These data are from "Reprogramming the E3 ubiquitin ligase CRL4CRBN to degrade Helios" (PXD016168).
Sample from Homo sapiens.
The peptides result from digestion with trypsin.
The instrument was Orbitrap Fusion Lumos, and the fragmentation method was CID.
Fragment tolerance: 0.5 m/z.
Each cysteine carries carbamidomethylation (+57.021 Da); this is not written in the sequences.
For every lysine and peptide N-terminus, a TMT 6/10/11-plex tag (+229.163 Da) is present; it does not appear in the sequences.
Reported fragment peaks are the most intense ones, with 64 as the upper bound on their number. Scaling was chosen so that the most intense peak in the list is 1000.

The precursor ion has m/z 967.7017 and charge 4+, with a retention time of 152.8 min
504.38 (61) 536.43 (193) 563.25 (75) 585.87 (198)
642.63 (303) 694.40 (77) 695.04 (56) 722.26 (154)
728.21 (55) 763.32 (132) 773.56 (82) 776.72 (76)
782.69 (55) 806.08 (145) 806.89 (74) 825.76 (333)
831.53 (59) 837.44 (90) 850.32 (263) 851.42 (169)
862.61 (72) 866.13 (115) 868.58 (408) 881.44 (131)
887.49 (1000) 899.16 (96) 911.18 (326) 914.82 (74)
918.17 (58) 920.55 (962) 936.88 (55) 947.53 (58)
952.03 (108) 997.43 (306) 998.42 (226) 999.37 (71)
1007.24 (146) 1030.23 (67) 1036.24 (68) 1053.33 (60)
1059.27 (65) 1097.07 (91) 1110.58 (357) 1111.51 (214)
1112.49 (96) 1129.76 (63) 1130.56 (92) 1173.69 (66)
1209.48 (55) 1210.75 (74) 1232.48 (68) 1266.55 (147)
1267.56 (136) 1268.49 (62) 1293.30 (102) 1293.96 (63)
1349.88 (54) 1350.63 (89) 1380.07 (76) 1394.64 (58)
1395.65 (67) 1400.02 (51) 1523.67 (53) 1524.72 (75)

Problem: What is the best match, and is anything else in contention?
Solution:
- TGGM[Oxidation]SASPHVLPDDSHMDTYEQGVLFSSLCLDR [near certain]

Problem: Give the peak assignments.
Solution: 563.25 (y4+), 763.32 (y6+), 850.32 (y7+), 997.43 (y8+), 1110.58 (y9+), 1209.48 (y10+), 1266.55 (y11+), 1394.64 (y12+), 1523.67 (y13+), 952.03 (y16++), 1129.76 (y19++), 1293.30 (y22++), 837.44 (b7+), 536.43 (b9++), 585.87 (b10++), 642.63 (b11++), 806.08 (b14++), 825.76 (b21+++), 887.49 (b23+++), 722.26 (a6+ or b19-H2O+++), 851.42 (y7+ isotope), 998.42 (y8+ isotope), 1111.51 (y9+ isotope), 1267.56 (y11+ isotope)